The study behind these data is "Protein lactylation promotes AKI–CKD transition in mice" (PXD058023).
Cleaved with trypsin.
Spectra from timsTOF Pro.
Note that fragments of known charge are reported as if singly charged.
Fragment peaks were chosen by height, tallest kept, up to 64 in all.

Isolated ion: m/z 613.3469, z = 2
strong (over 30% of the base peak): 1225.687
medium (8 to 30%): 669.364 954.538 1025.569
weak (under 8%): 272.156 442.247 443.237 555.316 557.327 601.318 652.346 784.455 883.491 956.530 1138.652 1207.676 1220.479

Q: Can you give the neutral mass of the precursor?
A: Evaluating 2 × (m/z − 1.00728) gives 1224.679 Da.

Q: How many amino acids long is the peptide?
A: Its length is 11 residues.

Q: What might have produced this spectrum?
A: SLAAK(hib)NLSHAK - 90%

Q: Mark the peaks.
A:
b3 272.156
y4 442.247
y5 555.316
b5 557.327
y6-17 652.346
y6 669.364
b7 784.455
y7 883.491
y8 954.538
y9 1025.569
y10 1138.652
p 1225.687

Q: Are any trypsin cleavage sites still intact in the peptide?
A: The peptide contains none.

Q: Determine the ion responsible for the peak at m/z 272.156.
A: The signal at m/z 272.156 corresponds to b3, namely the first 3 residues (SLA), charge 1+.

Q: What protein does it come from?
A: Sodium/myo-inositol cotransporter 2 (Slc5a11, Q8K0E3), residues 296 to 306 (other genes whose proteins hold it: 1).